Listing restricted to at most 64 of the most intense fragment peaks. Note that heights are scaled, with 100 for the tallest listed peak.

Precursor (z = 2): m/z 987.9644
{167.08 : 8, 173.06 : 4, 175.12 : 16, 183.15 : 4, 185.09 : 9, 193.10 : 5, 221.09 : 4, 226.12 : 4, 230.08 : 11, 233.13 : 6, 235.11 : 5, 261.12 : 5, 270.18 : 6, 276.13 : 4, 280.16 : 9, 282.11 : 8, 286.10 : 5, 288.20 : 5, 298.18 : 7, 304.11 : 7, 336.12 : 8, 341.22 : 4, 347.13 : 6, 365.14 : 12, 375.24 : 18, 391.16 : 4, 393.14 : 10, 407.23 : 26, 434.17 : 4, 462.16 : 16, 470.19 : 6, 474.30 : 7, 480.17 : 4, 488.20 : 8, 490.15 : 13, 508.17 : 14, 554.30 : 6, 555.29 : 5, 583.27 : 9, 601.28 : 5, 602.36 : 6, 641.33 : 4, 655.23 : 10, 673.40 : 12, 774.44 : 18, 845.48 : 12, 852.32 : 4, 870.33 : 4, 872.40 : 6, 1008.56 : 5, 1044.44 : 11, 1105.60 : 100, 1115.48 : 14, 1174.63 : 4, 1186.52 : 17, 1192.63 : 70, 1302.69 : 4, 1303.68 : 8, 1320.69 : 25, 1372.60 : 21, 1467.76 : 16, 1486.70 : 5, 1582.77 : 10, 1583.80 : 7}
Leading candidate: N[Deamidated]GGYDFQSPYATAQVSLR
Certainty: 98%
PTMs: deamidation on N1
Precursor mass error: +1.2 ppm
Share of listed intensity explained: 65%
Cleavages seen: 15 of 17
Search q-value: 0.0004
Species: Ruegeria pomeroyi
Neutral mass: 1973.914 Da
Residues the ladder does not order: N1-G2, P9-Y10
Peaks accounted for: 1105.60 y10 | 1192.63 y11 | 1320.69 y12 | 375.24 y3 | 774.44 y7 | 1467.76 y13 | 175.12 y1 | 508.17 b5 | 490.15 b5-H2O | 673.40 y6 | 365.14 a4 | 845.48 y8 | 230.08 b3 | 1582.77 y14 | 393.14 b4 | 655.23 b6 | 185.09 int(SP) | 336.12 int(GYD) | 167.08 int(SP-H2O) | 474.30 y4 | 233.13 int(PY-CO) | 602.36 y5 | 261.12 int(PY) | 235.11 int(YA) | 193.10 int(GY-CO) | 288.20 y2 | 276.13 int(FQ) | 1174.63 y11-H2O | 391.16 int(DFQ) | 870.33 b8 | 221.09 int(GY) | 1302.69 y12-H2O | 173.06 b2 | 852.32 b8-H2O

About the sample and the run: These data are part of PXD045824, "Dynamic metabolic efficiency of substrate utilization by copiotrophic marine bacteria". The study's record names Alteromonas macleodii and Ruegeria pomeroyi DSS-3. The sample: strain: DSS-3; material: cells; medium: acetate. Peptides were generated by digestion with trypsin. Note that the instrument was Orbitrap Fusion.